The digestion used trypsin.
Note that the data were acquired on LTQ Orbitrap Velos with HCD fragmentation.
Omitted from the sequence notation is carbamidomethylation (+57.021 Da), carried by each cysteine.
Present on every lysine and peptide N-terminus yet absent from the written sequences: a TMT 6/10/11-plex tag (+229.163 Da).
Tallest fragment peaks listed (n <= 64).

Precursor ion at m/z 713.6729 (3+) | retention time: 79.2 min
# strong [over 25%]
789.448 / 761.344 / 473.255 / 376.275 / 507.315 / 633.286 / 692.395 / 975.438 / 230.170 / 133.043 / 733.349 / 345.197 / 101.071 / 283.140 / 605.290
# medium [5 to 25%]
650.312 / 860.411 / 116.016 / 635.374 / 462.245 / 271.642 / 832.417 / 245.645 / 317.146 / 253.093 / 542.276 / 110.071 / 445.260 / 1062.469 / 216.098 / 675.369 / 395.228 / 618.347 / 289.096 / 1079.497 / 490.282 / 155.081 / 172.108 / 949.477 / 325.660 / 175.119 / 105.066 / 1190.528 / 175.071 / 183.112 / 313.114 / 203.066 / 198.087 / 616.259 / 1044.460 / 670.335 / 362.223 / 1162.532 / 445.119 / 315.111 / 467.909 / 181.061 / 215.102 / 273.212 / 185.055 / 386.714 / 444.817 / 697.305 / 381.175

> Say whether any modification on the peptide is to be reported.
Modifications to report: none.

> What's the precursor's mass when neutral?
Mass (neutral) 2137.997 Da, computed as (m/z − 1.00728) × 3.

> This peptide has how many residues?
14 residues.

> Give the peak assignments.
y1+ +K 376.28
y2+ +M 507.32
y3+ +Q 635.37
y4+ +G 692.40
y5+ +P 789.45
y5++ 395.23
y6+ +C 949.48
b1+ +D 345.20
b2+ +Q 473.26
b3+ +C 633.29
b4+ +Q 761.34
b5+ +V 860.41
b6+ +D 975.44
b7+ +S 1062.47
b8+ +Q 1190.53
y3-NH3+ 618.35
y4-NH3+ 675.37
y5-NH3++ 386.71
b3-NH3+ 616.26
b7-H2O+ 1044.46
a2+ 445.26
a3+ 605.29
a4+ 733.35
a5+ 832.42
a8+ 1162.53
PG internal 155.08
DS-CO internal 175.07
DS-H2O internal 185.06
SQ-H2O internal 198.09
DS internal 203.07
VD internal 215.10
SQ internal 216.10
PGQ internal 283.14
QC internal 289.10
CPG internal 315.11
imm(Q) 101.07
imm(C(cam)) 133.04
cleaved tag 230.17

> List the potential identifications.
DQCQVDSQCPGQMK
Estimated confidence: almost certain, 99%